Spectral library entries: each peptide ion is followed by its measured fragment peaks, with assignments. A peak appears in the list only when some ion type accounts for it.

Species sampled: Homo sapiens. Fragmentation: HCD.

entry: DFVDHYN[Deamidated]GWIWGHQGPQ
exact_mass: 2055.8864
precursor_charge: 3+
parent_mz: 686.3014
peak_list:
  110.0715: 33  # imm(H)
  120.0809: 30  # imm(F)
  136.0759: 9  # imm(Y)
  147.0764: 17  # y1
  159.0916: 100  # imm(W)
  195.0866: 13  # internal GH
  226.1181: 6  # y2-H2O
  227.1021: 16  # y2-NH3
  235.1073: 47  # a2
  244.1294: 35  # y2
  263.1005: 14  # b2
  266.1234: 9  # internal HQ
  301.1524: 6  # y3
  323.1472: 15  # internal GHQ
  380.1657: 6  # b6-H2O^2
  396.6750: 6  # y7-NH3^2
  405.1854: 9  # y7^2
  411.1960: 17  # y4-H2O
  412.1848: 6  # y4-NH3
  429.2070: 16  # y4
  509.2251: 17  # internal WGHQ
  566.2601: 32  # y5
  614.2639: 8  # b5
  623.2919: 53  # y6
  777.3228: 15  # b6
  809.3699: 40  # y7
  949.3689: 17  # b8
  1107.4486: 7  # a9
  1135.4355: 26  # b9
  1248.5339: 5  # b10
Certainty: 99%

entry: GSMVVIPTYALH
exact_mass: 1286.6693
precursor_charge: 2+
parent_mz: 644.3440
peak_list:
  110.0720: 5  # imm(H)
  136.0763: 9  # imm(Y)
  156.0773: 17  # y1
  199.1077: 6  # internal PT
  199.1445: 6  # internal VV
  203.1218: 9  # internal MV-CO
  231.1163: 9  # internal MV
  248.1065: 5  # a3
  258.0914: 50  # b3-H2O
  269.1613: 16  # y2
  276.1019: 43  # b3
  330.1863: 6  # internal MVV
  340.1978: 10  # y3
  344.1624: 6  # internal PTY-H2O
  347.1757: 18  # a4
  351.1860: 4  # y6^2
  357.1605: 10  # b4-H2O
  362.1728: 8  # internal PTY
  375.1705: 44  # b4
  433.2095: 37  # internal PTYA
  446.2435: 8  # a5
  456.2299: 12  # b5-H2O
  474.2395: 21  # b5
  503.2602: 8  # y4
  546.2938: 32  # internal PTYAL
  604.3103: 4  # y5
  683.3487: 10  # y6-H2O
  701.3626: 100  # y6
  796.4403: 4  # y7-H2O
  814.4462: 45  # y7
  913.5170: 36  # y8
  1012.5818: 10  # y9
Certainty: 99%

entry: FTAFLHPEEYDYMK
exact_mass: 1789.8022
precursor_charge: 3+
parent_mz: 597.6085
peak_list:
  120.0808: 100  # imm(F)
  129.1026: 9  # y1-H2O
  130.0864: 8  # y1-NH3
  136.0759: 17  # imm(Y)
  145.0976: 3  # internal TA-CO
  147.1130: 13  # y1
  173.0920: 4  # internal TA
  191.1180: 6  # internal AF-CO
  219.1121: 7  # internal AF
  221.1283: 22  # a2
  223.1560: 5  # internal LH-CO
  227.1026: 4  # internal PE
  231.1129: 10  # b2-H2O
  235.1200: 4  # internal HP
  249.1218: 5  # b2
  251.1506: 7  # internal LH
  278.1535: 9  # y2
  279.0987: 3  # internal YD
  302.1499: 4  # b3-H2O
  320.1602: 8  # b3
  332.1992: 3  # internal AFL
  356.1448: 9  # internal PEE
  398.2193: 5  # internal FLH
  469.2568: 7  # internal AFLH
  519.2097: 4  # internal PEEY
  537.7322: 3  # y8^2
  556.2373: 5  # y4
  606.2585: 4  # y9^2
  634.2373: 14  # internal PEEYD
  719.3102: 4  # y5
  797.2957: 7  # internal PEEYDY
  848.3469: 5  # y6
  977.3958: 4  # y7
  1074.4454: 36  # y8
  1211.5111: 4  # y9
Certainty: 99%

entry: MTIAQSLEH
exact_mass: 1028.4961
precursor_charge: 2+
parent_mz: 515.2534
peak_list:
  101.0714: 7  # imm(Q)
  102.0546: 5  # imm(E)
  104.0533: 44  # imm(M)
  110.0714: 100  # imm(H)
  156.0767: 50  # y1
  185.1273: 9  # internal IA
  187.1438: 27  # internal TI-CO
  201.1220: 5  # internal SL
  205.1003: 40  # a2
  215.0848: 40  # b2-H2O
  215.1382: 7  # internal TI
  233.0949: 24  # b2
  267.1081: 26  # y2-H2O
  285.1188: 10  # y2
  328.1682: 10  # b3-H2O
  398.2027: 6  # y3
  485.2318: 31  # y4
  596.2643: 21  # y5-NH3
  613.2892: 8  # y5
  684.3273: 70  # y6
  797.4102: 32  # y7
  898.4519: 18  # y8
Certainty: 99%

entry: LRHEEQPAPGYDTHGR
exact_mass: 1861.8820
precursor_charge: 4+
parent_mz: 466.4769
peak_list:
  101.0717: 21  # imm(Q)
  102.0552: 38  # imm(E)
  110.0714: 93  # imm(H)
  127.0867: 35  # b2-NH3^2
  136.0755: 32  # imm(Y)
  141.1020: 40  # internal PA-CO
  155.0811: 45  # internal PG
  169.0974: 14  # internal PA
  232.1397: 12  # y2
  235.6269: 8  # y4^2
  253.1663: 7  # b2-NH3
  270.1918: 11  # b2
  333.1722: 15  # b5^2
  369.2003: 10  # y3
  374.6719: 8  # y6^2
  397.2004: 60  # b6^2
  403.1811: 10  # y7^2
  407.2494: 13  # b3
  433.1729: 10  # internal PGYD
  445.7279: 8  # b7^2
  451.7088: 100  # y8^2
  470.2450: 37  # y4
  487.2191: 7  # y9^2
  585.2715: 32  # y5
  665.3370: 48  # b5
  748.3332: 16  # y6
  793.3949: 61  # b6
  805.3571: 56  # y7
  902.4150: 30  # y8
Certainty: 99%